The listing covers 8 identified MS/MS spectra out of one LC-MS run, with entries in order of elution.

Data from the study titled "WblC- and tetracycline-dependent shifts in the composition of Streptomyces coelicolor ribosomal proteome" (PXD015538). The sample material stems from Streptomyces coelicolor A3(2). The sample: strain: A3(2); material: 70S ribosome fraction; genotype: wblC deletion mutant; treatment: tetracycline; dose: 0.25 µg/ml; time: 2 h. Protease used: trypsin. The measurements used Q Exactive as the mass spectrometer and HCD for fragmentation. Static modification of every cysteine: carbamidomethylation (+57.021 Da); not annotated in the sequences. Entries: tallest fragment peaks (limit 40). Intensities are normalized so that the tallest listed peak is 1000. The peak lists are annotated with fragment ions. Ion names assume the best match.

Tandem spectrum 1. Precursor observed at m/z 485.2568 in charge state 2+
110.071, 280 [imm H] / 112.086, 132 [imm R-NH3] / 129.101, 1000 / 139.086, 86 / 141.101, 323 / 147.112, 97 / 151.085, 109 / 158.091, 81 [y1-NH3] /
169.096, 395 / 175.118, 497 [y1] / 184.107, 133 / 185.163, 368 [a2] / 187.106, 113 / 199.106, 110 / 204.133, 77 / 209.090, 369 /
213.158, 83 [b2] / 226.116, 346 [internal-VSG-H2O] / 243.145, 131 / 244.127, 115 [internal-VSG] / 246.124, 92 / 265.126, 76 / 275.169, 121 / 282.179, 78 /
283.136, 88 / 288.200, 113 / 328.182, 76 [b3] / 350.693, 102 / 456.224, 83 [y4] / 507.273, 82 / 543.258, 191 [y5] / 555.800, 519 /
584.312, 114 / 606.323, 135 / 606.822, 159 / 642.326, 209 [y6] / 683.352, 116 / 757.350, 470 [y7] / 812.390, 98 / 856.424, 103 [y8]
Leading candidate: IVDVSGHSR 0.99
Theoretical neutral mass: 968.5039 Da
Matched intensity: 39%
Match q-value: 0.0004

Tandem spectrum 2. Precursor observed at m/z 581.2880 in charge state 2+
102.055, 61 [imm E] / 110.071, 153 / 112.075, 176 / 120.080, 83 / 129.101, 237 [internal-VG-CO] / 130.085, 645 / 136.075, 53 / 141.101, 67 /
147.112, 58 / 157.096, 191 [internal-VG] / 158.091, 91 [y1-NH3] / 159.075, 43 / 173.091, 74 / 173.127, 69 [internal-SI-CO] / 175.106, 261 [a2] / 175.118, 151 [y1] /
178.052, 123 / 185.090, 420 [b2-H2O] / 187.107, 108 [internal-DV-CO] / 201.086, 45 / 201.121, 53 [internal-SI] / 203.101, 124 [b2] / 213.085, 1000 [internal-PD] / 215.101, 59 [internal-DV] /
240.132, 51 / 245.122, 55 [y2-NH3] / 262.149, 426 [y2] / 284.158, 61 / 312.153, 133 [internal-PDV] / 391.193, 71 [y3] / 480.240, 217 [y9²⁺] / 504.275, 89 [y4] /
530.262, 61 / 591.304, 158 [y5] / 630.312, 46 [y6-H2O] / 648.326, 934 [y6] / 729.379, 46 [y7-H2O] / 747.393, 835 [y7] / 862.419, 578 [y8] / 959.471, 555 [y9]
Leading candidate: TTPDVGSIESR 0.99
Theoretical neutral mass: 1160.5673 Da
Matched intensity: 80%
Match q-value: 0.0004

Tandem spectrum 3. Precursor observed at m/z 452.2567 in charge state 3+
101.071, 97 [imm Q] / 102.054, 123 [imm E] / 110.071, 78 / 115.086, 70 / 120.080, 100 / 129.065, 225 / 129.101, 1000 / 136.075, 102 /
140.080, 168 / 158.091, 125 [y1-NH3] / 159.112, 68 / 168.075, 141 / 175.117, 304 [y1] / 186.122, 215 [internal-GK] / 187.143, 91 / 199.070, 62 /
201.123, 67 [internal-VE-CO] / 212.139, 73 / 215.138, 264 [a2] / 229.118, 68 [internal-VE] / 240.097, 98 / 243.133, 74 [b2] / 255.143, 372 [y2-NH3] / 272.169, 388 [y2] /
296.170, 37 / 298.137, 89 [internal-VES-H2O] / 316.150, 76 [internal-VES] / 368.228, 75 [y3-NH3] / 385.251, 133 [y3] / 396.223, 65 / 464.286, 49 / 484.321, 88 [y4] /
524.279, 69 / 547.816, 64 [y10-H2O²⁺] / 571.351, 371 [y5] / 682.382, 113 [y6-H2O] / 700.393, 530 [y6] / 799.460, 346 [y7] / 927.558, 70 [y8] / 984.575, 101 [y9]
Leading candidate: IEQGKVESVLPR 0.99
Theoretical neutral mass: 1353.7616 Da
Matched intensity: 62%
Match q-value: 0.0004

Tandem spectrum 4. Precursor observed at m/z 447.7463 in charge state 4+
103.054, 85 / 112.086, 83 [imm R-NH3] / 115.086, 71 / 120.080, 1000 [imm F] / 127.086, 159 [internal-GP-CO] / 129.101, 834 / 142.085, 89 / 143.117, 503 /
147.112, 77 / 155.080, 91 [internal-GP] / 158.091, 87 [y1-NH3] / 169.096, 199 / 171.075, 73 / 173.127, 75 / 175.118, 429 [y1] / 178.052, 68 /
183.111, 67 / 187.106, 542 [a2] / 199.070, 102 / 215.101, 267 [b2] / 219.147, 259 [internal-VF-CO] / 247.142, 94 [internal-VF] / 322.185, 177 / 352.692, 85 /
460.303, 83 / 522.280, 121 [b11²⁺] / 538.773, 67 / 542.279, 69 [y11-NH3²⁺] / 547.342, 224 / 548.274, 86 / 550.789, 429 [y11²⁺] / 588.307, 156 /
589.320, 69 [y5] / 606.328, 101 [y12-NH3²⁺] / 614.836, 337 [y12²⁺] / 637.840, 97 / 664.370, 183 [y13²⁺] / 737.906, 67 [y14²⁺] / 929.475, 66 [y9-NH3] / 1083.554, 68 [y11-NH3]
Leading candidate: VDVFVKGPGSGRETAIR 0.99
Theoretical neutral mass: 1786.9690 Da
Matched intensity: 58%
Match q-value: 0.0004

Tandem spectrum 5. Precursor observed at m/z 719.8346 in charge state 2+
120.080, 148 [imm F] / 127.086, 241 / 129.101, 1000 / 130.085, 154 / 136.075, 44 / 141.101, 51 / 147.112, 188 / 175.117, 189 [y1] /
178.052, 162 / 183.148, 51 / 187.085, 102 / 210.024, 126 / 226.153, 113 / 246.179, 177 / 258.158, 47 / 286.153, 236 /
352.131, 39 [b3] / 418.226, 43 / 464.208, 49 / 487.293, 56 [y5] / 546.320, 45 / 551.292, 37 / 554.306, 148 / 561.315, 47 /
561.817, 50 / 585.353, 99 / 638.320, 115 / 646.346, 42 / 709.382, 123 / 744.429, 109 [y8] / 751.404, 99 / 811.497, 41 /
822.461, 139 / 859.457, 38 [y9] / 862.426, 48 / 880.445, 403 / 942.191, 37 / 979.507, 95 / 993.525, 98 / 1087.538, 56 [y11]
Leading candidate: M[Oxidation]GFNNDGSLAVAAR 0.90
Theoretical neutral mass: 1437.6671 Da
Matched intensity: 12%
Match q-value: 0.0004

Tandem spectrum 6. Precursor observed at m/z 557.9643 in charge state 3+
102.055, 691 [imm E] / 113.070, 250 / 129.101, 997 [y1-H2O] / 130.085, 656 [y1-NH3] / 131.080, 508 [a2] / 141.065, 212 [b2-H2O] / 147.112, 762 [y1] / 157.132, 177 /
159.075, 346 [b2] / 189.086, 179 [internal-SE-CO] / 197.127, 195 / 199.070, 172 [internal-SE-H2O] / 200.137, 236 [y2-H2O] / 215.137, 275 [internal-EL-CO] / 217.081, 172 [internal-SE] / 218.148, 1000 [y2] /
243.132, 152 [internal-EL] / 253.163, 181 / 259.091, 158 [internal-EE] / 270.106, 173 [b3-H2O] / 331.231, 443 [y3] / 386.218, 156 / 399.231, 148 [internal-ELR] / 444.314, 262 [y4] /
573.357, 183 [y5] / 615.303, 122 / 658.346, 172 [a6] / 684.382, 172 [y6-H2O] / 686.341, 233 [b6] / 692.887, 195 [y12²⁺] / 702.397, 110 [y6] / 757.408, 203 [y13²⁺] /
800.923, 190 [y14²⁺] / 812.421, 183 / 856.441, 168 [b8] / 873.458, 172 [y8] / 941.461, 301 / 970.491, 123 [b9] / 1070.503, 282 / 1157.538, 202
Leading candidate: ASELRELGNEELLAK 0.99
Theoretical neutral mass: 1670.8839 Da
Matched intensity: 82%
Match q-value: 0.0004

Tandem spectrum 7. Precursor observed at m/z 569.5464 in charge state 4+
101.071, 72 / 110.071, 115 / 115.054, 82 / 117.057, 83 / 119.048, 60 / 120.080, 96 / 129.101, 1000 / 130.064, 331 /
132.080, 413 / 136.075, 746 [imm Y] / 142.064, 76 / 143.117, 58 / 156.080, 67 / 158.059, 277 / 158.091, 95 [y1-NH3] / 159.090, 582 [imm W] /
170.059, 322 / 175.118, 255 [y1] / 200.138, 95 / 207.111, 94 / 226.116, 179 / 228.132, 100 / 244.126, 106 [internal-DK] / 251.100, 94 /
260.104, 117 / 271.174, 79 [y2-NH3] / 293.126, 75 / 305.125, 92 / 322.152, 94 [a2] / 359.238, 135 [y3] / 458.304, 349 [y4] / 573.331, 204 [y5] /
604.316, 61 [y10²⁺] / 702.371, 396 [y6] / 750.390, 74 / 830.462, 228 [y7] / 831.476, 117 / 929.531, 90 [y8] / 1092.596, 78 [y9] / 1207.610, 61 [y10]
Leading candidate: WYADKLYKDYVKEDVAIR 0.99
Theoretical neutral mass: 2274.1685 Da
Matched intensity: 47%
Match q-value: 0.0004

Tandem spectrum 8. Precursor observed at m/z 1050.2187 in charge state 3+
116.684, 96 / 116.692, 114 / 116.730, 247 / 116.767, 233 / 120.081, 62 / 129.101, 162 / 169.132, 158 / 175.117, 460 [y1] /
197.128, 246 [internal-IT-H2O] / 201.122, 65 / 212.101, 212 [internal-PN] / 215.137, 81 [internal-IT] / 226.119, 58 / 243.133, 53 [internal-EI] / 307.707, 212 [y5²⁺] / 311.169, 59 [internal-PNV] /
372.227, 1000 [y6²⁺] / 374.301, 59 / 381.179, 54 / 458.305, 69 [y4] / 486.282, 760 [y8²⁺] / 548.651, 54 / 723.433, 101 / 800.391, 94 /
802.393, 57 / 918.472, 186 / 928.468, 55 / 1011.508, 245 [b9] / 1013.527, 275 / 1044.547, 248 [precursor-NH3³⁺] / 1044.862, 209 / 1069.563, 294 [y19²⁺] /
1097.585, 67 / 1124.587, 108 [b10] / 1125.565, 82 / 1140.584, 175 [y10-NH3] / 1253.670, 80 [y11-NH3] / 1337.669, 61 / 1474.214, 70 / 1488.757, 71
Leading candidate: LGPEEITRDIPNVSEEVLADLDERGIIR 0.90
Theoretical neutral mass: 3147.6412 Da
Matched intensity: 62%
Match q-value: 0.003